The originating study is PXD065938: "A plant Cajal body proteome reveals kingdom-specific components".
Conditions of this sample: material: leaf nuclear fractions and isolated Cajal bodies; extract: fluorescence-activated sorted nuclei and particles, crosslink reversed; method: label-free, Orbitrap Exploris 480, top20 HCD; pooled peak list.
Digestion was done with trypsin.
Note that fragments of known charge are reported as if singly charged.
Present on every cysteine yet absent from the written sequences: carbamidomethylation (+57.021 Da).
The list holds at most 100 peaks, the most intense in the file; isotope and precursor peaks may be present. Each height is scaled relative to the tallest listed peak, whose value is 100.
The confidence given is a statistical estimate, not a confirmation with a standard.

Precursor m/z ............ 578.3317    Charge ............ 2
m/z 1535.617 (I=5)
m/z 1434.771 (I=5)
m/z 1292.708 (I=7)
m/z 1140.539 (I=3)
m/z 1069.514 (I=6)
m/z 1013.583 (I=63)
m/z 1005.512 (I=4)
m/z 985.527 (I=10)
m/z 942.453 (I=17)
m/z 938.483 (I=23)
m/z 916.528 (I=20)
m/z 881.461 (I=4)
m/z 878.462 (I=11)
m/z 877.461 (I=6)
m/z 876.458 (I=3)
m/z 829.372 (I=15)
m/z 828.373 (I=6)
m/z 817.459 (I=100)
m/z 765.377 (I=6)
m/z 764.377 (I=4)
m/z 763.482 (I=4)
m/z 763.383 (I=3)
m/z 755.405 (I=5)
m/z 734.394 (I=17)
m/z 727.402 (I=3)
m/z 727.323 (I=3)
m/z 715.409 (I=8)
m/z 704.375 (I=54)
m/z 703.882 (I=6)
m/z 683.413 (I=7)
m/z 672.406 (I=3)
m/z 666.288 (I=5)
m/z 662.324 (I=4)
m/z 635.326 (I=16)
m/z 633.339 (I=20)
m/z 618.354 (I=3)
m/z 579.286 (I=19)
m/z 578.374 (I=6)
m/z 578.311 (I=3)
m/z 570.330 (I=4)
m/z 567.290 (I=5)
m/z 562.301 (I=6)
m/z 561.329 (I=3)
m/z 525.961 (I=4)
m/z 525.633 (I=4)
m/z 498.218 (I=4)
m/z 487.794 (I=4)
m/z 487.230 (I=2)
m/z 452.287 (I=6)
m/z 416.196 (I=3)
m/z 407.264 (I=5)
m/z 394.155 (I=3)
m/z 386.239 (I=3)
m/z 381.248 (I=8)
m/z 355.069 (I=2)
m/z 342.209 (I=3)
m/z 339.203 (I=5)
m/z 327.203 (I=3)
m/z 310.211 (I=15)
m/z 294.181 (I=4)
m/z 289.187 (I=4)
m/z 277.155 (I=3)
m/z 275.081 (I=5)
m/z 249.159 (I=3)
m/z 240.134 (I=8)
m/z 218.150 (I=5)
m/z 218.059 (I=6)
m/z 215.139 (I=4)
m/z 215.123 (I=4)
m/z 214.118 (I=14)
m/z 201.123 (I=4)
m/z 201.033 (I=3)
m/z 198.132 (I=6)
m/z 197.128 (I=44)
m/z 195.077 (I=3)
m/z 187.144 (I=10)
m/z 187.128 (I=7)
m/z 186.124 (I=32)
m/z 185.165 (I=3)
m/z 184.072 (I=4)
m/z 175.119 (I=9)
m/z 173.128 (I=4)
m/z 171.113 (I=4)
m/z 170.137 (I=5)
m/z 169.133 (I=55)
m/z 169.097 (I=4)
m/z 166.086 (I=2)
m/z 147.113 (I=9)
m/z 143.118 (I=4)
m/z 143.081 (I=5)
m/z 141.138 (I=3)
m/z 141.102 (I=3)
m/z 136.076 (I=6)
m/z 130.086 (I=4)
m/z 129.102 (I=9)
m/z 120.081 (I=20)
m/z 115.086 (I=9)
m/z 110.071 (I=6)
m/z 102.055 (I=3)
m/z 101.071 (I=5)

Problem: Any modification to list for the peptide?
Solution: No, none.

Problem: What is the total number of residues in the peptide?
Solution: Residues: 12.

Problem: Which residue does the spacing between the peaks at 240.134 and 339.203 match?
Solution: That is a gap of 99.069, so it matches valine (V) (residue mass 99.068).

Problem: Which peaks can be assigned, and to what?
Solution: 147.113 is y1 +K, 218.150 is y2 +A, 289.187 is y3 +A, 562.301 is y5 +CI, 633.339 is y6 +A, 704.375 is y7 +A, 817.459 is y8 +L, 916.528 is y9 +V, 1013.583 is y10 +P, 143.081 is b2 +AA, 240.134 is b3 +P, 339.203 is b4 +V, 452.287 is b5 +L, 129.102 is y1-H2O, 130.086 is y1-NH3, 201.123 is y2-NH3, 115.086 is a2, 310.211 is int. PVL, 381.248 is int. APVL, 416.196 is int. LAAC

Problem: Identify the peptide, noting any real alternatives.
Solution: {"AAPVLAACIAAK": "99%"}

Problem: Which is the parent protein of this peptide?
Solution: RAN GTPase-activating protein 1 (RanGAP1, A5JGX7), residues 394 to 405.

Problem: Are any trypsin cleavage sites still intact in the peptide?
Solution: No, none.

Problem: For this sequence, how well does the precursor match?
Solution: Calc. m/z 578.3314, error +0.6 ppm.

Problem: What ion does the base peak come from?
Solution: Peak at m/z 817.459, assigned y8: the last 8 residues (LAACIAAK), charge 1+.